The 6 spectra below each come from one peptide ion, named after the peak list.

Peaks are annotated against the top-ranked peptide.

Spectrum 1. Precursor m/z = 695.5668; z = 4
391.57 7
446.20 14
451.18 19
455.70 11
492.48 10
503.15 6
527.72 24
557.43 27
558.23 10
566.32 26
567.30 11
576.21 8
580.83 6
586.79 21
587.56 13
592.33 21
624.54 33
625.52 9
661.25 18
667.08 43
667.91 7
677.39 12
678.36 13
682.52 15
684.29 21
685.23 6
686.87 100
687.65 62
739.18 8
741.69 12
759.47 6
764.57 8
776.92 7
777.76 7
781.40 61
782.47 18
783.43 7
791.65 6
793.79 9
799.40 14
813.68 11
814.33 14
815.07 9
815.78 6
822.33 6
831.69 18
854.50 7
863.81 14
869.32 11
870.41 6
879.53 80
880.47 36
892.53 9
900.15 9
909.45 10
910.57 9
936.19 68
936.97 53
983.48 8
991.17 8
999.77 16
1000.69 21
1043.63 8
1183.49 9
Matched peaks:
  451.18 y3 +YLR
  566.32 y4 +D
  781.40 y6 +SQ
  909.45 y7 +Q
  863.81 y14^2
  576.21 y14^3
  983.48 b7
  492.48 b7^2
  527.72 b8^2 +A
  1183.49 b9 +E
  592.33 b9^2
  814.33 b13^2
  879.53 b14^2 +M
  586.79 b14^3
  936.19 b15^2 +L
  624.54 b15^3
  667.08 b16^3 +Q
  1043.63 b17^2 +S
  869.32 b21^3
  677.39 y5-17
  854.50 y14-18^2
  991.17 b16-18^2
  567.30 y4+i
  782.47 y6+i
Proposed peptide: C(cam)QIHEEWAEGKEEMLQSQDYLR
Conf.: confident
Close rivals: none found
Molecular formula: C118H179N33O41S2; Precursor mass error: +0.1 ppm; Protein match: Alpha-actinin, sarcomeric (CGI_10003110, K1RH58); Order taken from the database: C1-W7, G10-E13, Y20-L21

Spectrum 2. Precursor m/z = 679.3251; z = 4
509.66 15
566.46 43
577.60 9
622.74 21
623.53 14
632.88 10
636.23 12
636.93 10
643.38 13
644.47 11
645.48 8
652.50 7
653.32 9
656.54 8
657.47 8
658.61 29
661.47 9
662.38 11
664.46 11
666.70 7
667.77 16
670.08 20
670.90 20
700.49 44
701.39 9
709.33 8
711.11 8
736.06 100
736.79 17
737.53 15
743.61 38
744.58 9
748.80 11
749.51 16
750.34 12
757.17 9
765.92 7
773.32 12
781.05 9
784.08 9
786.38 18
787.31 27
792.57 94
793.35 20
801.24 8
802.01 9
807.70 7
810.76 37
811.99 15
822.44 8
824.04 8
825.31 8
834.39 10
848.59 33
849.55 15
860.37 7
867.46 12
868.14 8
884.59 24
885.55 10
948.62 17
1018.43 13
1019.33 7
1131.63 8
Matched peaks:
  700.49 y12^2
  736.06 y13^2 +A
  792.57 y14^2 +L
  884.59 y16^2 +AL
  948.62 y17^2 +Q
  656.54 y18^3 +A
  743.61 y20^3 +C(cam)T
  1018.43 b10
  1131.63 b11 +L
  622.74 b12^2 +L
  658.61 b13^2 +A
  566.46 y15^3 or b11^2
  781.05 b15^2 or y21^3
  1019.33 b10+i
Proposed peptide: ATSNIC(cam)TAQALLANMSAMYAVYHGR
Conf.: probable
Close rivals: none found
Molecular formula: C115H184N34O36S3; Precursor mass error: -2.3 ppm; Order taken from the database: A1-I5, C6-T7, N14-R25

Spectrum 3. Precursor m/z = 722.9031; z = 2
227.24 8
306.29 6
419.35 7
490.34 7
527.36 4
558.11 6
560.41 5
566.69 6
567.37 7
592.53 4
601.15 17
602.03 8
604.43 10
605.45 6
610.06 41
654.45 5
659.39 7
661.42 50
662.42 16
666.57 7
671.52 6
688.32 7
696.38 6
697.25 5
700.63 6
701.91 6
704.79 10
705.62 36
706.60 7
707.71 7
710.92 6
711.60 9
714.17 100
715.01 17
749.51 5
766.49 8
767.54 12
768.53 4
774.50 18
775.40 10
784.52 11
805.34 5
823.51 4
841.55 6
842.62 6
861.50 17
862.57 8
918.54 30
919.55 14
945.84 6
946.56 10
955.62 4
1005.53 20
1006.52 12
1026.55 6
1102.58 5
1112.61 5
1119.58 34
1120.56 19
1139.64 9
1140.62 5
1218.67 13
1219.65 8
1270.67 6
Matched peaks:
  306.29 y2 +MR
  419.35 y3 +L
  490.34 y4 +A
  604.43 y5 +N
  661.42 y6 +G
  774.50 y7 +L
  861.50 y8 +S
  918.54 y9 +G
  1005.53 y10 +S
  1119.58 y11 +N
  560.41 y11^2
  1218.67 y12 +V
  610.06 y12^2
  666.57 y13^2 +L
  227.24 b2 +IL
  527.36 b5 +VNS
  671.52 b7 +GS
  784.52 b8 +L
  841.55 b9 +G
  955.62 b10 +N
  1026.55 b11 +A
  1139.64 b12 +L
  1270.67 b13 +M
  1102.58 y11-17
  567.37 b6-17
  654.45 b7-17
  766.49 b8-18
  767.54 b8-17
  823.51 b9-18
  714.17 precursor-18^2
  662.42 y6+i
  768.53 b8-17+i
  775.40 y7+i
  862.57 y8+i
  919.55 y9+i
  1006.52 y10+i
  1120.56 y11+i
  1140.62 b12+i
  1219.65 y12+i
Proposed peptide: ILVNSGSLGNALMR
Conf.: confident
Close rivals: none found
Molecular formula: C61H109N19O19S; Precursor mass error: +3.4 ppm; Protein match: SH2 domain-containing protein (A0A8W8HPB3); Order taken from the database: none

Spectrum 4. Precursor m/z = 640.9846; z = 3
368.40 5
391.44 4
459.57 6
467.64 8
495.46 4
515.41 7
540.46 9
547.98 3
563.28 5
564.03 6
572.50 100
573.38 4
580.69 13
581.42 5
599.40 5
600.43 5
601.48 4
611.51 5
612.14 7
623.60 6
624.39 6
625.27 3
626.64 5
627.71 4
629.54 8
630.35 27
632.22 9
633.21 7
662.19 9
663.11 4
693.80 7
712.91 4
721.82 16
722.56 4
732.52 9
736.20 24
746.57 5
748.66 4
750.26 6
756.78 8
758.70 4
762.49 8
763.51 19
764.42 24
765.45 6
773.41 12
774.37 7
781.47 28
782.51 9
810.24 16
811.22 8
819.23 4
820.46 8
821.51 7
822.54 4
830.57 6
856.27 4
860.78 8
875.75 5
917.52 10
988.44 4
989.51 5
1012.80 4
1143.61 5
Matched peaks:
  632.22 y5
  763.51 y6 +M
  820.46 y7 +G
  580.69 y10^2 +PEL
  662.19 y11^2 +Y
  599.40 b5
  762.49 b6 +Y
  988.44 b8 +PE
  581.42 b5-18
Proposed peptide: VEQLEYPELGMEAVWK
Conf.: probable
Close rivals: none found
Molecular formula: C88H133N19O27S; Precursor mass error: -1.0 ppm; Order taken from the database: V1-E5, P7-E8, E12-K16

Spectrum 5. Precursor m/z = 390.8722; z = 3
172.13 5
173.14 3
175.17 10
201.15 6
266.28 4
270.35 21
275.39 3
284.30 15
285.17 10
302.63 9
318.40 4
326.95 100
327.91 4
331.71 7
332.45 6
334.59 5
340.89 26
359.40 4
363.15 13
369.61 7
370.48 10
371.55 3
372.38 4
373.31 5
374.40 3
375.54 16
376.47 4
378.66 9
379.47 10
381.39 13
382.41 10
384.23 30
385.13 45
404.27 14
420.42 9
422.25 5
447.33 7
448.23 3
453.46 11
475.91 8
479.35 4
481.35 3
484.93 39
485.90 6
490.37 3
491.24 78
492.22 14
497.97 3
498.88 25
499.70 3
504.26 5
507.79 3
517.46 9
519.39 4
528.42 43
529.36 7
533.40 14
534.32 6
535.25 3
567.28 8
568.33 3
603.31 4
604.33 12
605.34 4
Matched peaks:
  175.17 y1 +R
  404.27 y3 +ND
  491.24 y4 +S
  604.33 y5 +L
  302.63 y5^2
  453.46 y8^2 +PGF
  517.46 y9^2 +K
  266.28 b2 +HK
  363.15 b3 +P
  567.28 b5 +GF
  284.30 b5^2
  340.89 b6^2 +L
  384.23 b7^2 +S
  498.88 b9^2 +ND
  385.13 precursor-18^3
  492.22 y4+i
  568.33 b5+i
  605.34 y5+i
Proposed peptide: HKPGFLSNDR
Conf.: confident
Close rivals: none found
Molecular formula: C51H79N17O15; Precursor mass error: +0.5 ppm; Order taken from the database: G4-F5, N8-D9

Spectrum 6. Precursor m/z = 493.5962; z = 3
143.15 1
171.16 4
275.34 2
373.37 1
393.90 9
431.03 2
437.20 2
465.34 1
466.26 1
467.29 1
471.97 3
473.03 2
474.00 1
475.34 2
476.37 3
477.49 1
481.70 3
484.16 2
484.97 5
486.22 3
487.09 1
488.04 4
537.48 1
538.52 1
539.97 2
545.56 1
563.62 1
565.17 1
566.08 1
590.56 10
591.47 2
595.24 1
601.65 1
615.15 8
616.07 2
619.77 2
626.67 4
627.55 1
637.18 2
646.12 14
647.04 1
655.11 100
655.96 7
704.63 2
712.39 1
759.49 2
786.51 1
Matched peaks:
  539.97 y9^2
  590.56 y10^2 +T
  393.90 y10^3
  655.11 y11^2 +E
  171.16 b2 +AV
  615.15 b6
  646.12 y11-18^2
  616.07 b6+i
Proposed peptide: AVETVDDFVLDKK
Conf.: confident
Close rivals: none found
Molecular formula: C66H107N15O23; Precursor mass error: +0.2 ppm; Order taken from the database: A1-V2, V5-D6, D7-K13

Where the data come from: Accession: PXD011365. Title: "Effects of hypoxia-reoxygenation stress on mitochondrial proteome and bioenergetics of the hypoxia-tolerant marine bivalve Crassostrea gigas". The material is from Magallana gigas. Digested with trypsin. Fragments were measured at unit resolution, so match them within 0.5 m/z.